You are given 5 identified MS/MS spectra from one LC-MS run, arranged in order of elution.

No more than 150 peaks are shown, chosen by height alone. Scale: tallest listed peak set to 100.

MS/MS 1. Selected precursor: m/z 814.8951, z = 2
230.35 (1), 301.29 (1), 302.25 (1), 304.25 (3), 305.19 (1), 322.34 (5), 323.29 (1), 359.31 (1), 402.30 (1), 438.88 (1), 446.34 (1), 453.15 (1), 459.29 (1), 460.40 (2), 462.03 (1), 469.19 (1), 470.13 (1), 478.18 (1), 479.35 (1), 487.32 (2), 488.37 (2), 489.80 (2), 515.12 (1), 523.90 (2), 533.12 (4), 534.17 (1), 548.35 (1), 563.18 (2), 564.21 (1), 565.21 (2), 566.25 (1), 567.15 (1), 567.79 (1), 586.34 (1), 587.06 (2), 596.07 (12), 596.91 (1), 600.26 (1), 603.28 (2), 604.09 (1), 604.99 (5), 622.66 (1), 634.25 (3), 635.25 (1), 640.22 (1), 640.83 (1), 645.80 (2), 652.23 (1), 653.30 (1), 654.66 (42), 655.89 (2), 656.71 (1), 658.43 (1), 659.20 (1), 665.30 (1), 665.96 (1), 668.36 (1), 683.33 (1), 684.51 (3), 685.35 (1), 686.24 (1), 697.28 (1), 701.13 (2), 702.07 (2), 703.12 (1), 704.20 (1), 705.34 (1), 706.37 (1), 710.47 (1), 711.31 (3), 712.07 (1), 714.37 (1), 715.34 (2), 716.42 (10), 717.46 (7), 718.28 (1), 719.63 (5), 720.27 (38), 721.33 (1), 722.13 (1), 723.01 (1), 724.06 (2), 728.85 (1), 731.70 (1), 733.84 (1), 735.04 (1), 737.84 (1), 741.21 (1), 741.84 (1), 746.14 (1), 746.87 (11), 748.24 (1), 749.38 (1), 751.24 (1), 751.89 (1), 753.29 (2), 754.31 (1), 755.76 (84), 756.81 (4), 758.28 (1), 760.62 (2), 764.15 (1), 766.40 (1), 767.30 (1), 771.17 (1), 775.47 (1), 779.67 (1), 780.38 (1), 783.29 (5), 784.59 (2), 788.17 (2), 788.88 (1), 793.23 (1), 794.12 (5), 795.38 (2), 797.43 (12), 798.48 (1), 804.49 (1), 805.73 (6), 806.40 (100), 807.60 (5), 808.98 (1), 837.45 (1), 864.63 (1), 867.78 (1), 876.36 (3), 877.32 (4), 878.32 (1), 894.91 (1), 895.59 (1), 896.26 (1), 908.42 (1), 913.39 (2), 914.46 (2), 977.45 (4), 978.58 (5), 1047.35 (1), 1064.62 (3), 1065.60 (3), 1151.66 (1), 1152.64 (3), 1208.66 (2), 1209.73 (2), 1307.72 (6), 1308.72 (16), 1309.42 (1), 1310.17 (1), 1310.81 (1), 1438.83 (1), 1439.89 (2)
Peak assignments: 322.34 (y3 +MAT), 565.21 (y6 +SGV), 913.39 (y9 +C(+57.02)TS), 716.42 (b5), 876.36 (b6 +C(+57.02)), 977.45 (b7 +T), 1064.62 (b8 +S), 1307.72 (b11 +SGV), 304.25 (y3-H2O), 634.25 (y7-H2O), 566.25 (y6 13C), 635.25 (y7-H2O 13C)
Interpretation: (+229.16)-ATSNIC(+57.02)TSSGVMAT [highly likely]
Error: +0.5 ppm

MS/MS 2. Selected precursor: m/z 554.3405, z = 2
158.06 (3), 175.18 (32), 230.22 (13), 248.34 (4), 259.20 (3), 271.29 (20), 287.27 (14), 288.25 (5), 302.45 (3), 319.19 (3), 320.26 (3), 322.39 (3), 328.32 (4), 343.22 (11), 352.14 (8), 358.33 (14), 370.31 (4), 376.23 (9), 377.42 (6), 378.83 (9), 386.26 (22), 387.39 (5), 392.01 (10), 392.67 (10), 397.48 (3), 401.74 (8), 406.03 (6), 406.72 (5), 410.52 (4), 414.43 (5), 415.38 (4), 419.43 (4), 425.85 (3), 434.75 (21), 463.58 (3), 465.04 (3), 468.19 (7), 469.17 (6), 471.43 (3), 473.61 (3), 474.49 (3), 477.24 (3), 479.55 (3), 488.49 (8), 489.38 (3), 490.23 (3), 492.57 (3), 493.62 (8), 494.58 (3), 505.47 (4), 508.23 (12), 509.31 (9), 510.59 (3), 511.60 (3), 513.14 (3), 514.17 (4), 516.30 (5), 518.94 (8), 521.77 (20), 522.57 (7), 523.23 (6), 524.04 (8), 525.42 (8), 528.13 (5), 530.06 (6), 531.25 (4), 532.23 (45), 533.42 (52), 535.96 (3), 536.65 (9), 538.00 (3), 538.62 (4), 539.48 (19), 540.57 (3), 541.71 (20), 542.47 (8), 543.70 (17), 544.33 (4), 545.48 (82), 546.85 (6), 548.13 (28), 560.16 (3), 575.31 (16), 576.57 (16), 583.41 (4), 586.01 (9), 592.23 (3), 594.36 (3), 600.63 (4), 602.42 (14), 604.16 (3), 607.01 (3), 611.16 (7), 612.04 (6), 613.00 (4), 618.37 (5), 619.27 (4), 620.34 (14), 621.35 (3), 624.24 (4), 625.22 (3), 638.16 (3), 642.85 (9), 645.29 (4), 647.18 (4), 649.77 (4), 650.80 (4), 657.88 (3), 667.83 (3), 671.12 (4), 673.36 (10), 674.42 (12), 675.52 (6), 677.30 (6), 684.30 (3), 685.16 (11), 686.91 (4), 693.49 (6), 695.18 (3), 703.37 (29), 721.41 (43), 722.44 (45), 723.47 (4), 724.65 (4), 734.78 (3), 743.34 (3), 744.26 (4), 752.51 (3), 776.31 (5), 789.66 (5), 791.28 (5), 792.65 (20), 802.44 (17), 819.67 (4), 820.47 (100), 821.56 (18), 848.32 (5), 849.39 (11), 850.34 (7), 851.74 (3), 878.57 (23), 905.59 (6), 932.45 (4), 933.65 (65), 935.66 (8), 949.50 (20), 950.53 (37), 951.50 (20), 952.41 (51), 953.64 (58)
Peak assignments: 175.18 (y1 +R), 488.49 (y4 +TVL), 575.31 (y5 +S), 722.44 (y6 +F), 821.56 (y7 +V), 287.27 (b1 +(+229.16)-G), 386.26 (b2 +V), 533.42 (b3 +F), 620.34 (b4 +S), 721.41 (b5 +T), 820.47 (b6 +V), 933.65 (b7 +L), 370.31 (y3-NH3), 602.42 (b4-H2O), 703.37 (b5-H2O), 802.44 (b6-H2O), 259.20 (a1), 358.33 (a2), 545.48 (parent-H2O++), 489.38 (y4 13C), 621.35 (b4 13C), 723.47 (y6 13C)
Interpretation: (+229.16)-GVFSTVLR [almost certain]
Error: +1.2 ppm

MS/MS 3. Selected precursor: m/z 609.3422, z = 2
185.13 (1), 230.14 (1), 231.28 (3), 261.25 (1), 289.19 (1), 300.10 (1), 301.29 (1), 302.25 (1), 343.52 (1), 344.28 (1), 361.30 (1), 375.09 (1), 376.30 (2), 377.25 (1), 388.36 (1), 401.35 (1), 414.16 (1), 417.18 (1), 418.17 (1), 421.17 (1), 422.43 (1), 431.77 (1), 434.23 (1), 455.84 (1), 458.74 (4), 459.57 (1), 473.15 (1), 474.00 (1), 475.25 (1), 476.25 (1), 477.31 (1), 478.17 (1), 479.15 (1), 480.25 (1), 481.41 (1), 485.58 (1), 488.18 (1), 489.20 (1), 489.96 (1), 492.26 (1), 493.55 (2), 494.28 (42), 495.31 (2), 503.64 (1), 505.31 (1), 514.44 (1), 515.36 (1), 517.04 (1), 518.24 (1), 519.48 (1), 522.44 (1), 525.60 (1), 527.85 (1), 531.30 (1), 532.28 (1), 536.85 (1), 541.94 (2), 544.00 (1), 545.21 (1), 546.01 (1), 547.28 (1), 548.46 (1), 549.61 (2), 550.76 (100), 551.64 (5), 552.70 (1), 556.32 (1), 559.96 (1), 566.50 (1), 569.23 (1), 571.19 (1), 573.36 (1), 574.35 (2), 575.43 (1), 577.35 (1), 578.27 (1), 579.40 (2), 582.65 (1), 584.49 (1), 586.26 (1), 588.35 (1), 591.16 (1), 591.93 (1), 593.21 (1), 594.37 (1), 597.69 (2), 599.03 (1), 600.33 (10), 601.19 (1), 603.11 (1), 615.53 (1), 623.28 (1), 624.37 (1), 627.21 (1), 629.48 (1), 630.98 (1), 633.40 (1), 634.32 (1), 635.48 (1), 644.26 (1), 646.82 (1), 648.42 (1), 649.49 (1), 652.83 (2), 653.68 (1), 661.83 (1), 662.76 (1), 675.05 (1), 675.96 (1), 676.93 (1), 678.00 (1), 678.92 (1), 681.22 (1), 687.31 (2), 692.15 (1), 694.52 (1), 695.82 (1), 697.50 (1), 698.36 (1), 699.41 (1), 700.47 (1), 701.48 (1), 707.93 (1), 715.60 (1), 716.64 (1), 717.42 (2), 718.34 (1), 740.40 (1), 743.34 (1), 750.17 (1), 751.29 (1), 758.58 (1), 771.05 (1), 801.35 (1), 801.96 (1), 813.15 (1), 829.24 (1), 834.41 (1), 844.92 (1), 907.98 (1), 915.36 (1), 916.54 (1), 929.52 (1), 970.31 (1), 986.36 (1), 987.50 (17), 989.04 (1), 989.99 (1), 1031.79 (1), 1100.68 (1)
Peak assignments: 231.28 (y2 +LV), 687.31 (b4), 987.50 (b7 +NDA), 600.33 (parent-H2O++)
Interpretation: (+229.16)-MNVLNDALV [highly likely]
Error: +0.8 ppm

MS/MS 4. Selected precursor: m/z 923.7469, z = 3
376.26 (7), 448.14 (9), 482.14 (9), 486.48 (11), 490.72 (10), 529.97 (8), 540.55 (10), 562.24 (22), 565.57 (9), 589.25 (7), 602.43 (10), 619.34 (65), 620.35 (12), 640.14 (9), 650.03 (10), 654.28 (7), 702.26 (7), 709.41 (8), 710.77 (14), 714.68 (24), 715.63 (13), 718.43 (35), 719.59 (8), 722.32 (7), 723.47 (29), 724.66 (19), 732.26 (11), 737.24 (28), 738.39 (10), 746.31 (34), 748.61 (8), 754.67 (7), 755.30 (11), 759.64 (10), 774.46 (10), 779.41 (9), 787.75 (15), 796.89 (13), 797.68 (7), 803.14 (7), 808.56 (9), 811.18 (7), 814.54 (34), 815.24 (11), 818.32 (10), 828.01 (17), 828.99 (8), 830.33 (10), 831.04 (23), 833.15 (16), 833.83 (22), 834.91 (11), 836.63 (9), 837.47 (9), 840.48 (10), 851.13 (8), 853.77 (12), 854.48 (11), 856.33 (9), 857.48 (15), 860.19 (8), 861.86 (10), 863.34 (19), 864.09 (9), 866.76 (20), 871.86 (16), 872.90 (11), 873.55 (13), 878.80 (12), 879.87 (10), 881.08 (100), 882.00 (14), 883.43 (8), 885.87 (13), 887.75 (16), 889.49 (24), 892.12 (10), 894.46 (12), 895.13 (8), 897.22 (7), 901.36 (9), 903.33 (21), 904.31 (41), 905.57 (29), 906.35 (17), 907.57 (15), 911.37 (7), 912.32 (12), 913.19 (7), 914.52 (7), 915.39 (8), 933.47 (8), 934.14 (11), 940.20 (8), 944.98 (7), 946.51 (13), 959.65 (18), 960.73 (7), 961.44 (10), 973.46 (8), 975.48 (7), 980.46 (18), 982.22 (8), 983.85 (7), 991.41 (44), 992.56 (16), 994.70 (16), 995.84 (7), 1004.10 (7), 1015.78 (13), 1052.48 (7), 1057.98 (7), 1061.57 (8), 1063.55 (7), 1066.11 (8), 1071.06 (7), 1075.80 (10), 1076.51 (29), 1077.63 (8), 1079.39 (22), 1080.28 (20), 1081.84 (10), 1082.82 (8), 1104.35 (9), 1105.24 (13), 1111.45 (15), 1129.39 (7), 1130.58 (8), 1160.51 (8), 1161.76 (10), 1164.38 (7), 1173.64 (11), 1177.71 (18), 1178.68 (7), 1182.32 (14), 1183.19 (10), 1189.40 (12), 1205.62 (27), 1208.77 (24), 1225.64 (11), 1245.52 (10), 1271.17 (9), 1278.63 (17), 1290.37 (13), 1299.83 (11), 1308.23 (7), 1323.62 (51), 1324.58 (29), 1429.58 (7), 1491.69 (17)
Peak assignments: 562.24 (y4), 619.34 (y5 +G), 718.43 (y6 +V), 904.31 (y8 +AD), 991.41 (y9 +S), 1177.71 (y10 +W), 589.25 (y10++), 1278.63 (y11 +T), 640.14 (y11++), 1081.84 (y19++), 737.24 (b4), 980.46 (b6 +WG), 1079.39 (b7 +V), 1323.62 (b9 +ED), 1491.69 (b11 +PA), 746.31 (b11++), 796.89 (b12++ +T), 933.47 (b14++ +WS), 1160.51 (y10-NH3), 881.08 (b13-H2O++), 448.14 (y3 or b2), 1161.76 (y20++ or b19++), 620.35 (y5 13C), 719.59 (y6 13C), 738.39 (b4 13C), 992.56 (y9 13C), 1178.68 (y10 13C), 1324.58 (b9 13C)
Interpretation: (+229.16)-SMC(+57.02)EWGVEDPATWSADVGNSWR [almost certain]
Error: +1.0 ppm

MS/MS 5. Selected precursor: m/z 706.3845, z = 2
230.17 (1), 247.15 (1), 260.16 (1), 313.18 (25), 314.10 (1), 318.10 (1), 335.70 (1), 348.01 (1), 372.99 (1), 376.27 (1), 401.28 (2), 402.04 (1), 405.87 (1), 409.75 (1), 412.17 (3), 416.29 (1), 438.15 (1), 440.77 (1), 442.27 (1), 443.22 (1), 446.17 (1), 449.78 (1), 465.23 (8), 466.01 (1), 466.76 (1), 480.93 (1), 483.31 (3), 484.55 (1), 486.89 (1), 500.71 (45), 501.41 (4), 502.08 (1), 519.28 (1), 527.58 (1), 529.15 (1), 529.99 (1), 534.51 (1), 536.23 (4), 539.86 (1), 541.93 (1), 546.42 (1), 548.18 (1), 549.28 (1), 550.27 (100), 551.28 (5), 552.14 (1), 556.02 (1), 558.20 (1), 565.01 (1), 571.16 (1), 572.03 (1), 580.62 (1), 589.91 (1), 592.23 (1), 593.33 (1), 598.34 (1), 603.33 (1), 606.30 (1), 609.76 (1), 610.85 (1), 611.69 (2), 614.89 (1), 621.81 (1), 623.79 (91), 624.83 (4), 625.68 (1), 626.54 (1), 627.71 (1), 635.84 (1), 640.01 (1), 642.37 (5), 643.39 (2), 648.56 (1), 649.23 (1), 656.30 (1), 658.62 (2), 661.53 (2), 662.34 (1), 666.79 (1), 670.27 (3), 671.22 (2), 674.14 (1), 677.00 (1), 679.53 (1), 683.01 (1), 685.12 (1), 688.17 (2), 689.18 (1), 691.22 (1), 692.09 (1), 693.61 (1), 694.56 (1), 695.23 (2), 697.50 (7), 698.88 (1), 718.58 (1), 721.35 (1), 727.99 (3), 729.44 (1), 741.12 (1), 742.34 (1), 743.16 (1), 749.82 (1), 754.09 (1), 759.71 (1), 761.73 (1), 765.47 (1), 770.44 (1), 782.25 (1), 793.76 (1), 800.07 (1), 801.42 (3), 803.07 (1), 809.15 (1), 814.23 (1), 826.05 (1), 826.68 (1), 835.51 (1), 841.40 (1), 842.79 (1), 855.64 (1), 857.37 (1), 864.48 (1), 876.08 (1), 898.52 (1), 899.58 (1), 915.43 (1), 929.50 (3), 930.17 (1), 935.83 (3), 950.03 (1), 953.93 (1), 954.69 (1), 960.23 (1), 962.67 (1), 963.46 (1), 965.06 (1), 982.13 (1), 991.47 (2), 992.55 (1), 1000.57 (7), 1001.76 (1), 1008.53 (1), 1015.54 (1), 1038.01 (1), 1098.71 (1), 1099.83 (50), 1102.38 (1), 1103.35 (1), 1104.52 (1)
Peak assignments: 313.18 (y2 +FF), 412.17 (y3 +V), 483.31 (y4 +A), 801.42 (b5), 929.50 (b6 +Q), 1000.57 (b7 +A), 1099.83 (b8 +V), 465.23 (y4-H2O), 642.37 (a4), 697.50 (parent-H2O++), 1001.76 (b7 13C)
Interpretation: (+229.16)-INNVMQAVFF [almost certain]
Error: +0.8 ppm

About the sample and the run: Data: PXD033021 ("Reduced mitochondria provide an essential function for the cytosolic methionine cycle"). The analysed material came from Paratrimastix pyriformis. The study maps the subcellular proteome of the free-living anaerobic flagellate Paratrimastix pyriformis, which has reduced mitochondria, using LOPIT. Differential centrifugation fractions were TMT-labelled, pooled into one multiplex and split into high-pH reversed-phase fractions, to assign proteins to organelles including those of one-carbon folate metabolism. Proteins were proteolysed with trypsin. Precursors were fragmented using CID; instrument: Orbitrap Fusion. Expect fragment mass errors of up to 0.5 m/z.